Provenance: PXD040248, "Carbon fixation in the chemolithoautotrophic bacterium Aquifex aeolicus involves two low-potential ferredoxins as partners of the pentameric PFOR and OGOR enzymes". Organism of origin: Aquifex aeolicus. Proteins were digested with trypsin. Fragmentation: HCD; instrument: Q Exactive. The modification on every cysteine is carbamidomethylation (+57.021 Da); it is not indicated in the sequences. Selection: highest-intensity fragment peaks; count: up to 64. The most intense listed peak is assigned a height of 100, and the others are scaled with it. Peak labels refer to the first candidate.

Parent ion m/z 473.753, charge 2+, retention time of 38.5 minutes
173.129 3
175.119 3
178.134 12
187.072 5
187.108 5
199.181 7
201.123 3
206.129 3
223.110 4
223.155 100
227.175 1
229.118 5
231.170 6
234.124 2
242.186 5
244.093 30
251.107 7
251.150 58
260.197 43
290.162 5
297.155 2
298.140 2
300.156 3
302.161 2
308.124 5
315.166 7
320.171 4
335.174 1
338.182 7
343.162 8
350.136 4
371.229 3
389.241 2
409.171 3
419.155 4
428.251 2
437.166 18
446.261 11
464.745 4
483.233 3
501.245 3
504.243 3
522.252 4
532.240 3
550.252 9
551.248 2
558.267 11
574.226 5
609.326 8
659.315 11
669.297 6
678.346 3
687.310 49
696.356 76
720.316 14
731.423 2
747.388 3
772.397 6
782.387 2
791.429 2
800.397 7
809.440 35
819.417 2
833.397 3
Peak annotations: y2 +IK (260.197), y3 +E (389.241), y4 +G (446.261), y5 +Y (609.326), y6 +S (696.356), y7 +I (809.440), b2 +HI (251.150), b3 +S (338.182), b4 +Y (501.245), b5 +G (558.267), b6 +E (687.310), b7 +I (800.397), y2-H2O (242.186), y3-H2O (371.229), y4-H2O (428.251), y6-H2O (678.346), y7-H2O (791.429), b3-H2O (320.171), b4-H2O (483.233), b6-H2O (669.297), b7-H2O (782.387), a2 (223.155), a6 (659.315), a7 (772.397), p-H2O++ (464.745), IS-CO internal (173.129), GE internal (187.072), IS internal (201.123), GEI internal (300.156), SYG internal (308.124), YGE internal (350.136), SYGE internal (437.166)
Call: HISYGEIK
How sure: firm, 99%
PTMs: none
Monoisotopic mass: 945.4920 Da
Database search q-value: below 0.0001
Species: Aquifex aeolicus
Observed mass: 945.491 Da
Residues whose order the peaks leave open: none